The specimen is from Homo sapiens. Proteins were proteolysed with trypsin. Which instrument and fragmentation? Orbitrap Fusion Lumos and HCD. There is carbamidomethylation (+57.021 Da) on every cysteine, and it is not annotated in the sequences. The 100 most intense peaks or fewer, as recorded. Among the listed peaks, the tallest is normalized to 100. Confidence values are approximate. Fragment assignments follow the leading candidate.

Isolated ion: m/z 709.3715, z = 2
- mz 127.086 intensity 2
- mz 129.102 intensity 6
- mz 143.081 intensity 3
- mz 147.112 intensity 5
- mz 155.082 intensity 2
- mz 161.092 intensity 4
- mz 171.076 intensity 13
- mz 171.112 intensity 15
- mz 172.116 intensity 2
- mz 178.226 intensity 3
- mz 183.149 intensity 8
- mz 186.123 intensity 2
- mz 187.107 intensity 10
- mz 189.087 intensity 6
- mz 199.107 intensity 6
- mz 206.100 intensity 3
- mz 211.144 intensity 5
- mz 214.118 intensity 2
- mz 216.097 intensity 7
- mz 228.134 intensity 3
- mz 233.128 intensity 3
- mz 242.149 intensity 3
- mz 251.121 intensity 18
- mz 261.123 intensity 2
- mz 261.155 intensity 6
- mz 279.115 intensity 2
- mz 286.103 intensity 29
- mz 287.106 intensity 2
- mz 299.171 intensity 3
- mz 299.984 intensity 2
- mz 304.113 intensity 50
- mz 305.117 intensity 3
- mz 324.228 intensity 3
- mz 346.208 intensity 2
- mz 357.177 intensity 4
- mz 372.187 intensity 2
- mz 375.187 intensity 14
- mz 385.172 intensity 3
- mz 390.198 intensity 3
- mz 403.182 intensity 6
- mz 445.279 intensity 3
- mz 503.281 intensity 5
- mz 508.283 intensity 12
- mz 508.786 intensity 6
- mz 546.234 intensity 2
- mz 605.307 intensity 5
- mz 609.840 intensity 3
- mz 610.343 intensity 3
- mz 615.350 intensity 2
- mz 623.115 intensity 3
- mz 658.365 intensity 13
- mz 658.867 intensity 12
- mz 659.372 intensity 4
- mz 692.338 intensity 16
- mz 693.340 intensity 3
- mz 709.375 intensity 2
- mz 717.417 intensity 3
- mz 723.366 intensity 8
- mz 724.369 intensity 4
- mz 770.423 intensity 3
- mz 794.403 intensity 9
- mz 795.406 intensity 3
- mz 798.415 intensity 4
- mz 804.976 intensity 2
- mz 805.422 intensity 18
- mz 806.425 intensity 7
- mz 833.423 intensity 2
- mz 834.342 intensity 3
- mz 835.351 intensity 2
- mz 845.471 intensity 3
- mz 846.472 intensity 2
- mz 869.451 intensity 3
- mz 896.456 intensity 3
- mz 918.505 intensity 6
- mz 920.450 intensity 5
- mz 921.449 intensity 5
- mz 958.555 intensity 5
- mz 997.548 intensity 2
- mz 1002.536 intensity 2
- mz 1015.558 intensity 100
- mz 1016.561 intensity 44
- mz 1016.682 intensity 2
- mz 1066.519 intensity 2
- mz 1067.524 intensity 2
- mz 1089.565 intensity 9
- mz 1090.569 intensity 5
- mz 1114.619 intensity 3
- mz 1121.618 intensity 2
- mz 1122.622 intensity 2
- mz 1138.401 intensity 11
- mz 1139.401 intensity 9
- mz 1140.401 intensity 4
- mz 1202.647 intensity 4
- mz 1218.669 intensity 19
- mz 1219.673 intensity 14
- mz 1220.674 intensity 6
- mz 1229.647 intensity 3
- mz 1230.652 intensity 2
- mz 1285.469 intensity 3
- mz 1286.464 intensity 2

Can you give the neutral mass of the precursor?
Taking the proton mass 1.00728 off the m/z and then multiplying by 2 gives 1416.728 Da.

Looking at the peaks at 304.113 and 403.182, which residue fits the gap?
The difference is 99.069, which corresponds to valine (V), residue mass 99.068.

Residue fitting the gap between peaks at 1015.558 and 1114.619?
The interval measures 99.061 and matches valine (V), residue mass 99.068.

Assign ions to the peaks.
129.102: y1-18; 147.112: y1; 161.092: a2; 171.076: b2-18; 171.112: int(GL); 172.116: int(GL) M+1; 183.149: int(PI-28); 189.087: b2; 211.144: int(PI); 228.134: int(GGL); 242.149: int(GLA); 286.103: b3-18; 287.106: b3-18 M+1; 299.171: int(GGLA); 304.113: b3; 305.117: b3 M+1; 324.228: int(PIL); 375.187: a4; 385.172: b4-18; 403.182: b4; 445.279: y5; 508.283: y10^2; 508.786: y10^2 M+1; 605.307: y6; 692.338: y7; 693.340: y7 M+1; 709.375: prec^2; 805.422: y8; 806.425: y8 M+1; 918.505: y9; 997.548: y10-18; 1015.558: y10; 1016.561: y10 M+1; 1114.619: y11; 1229.647: y12; 1230.652: y12 M+1

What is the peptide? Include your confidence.
STDVPILSCGGLAK 0.99

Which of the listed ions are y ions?
y1, y5, y6, y7, y8, y9, y10, y11 and y12.

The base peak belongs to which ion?
The signal at m/z 1015.558 is annotated y10: the last 10 residues (PILSCGGLAK), charge 1+.

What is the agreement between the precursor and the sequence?
Since the calculated m/z is 709.3714, the error works out to +0.1 ppm.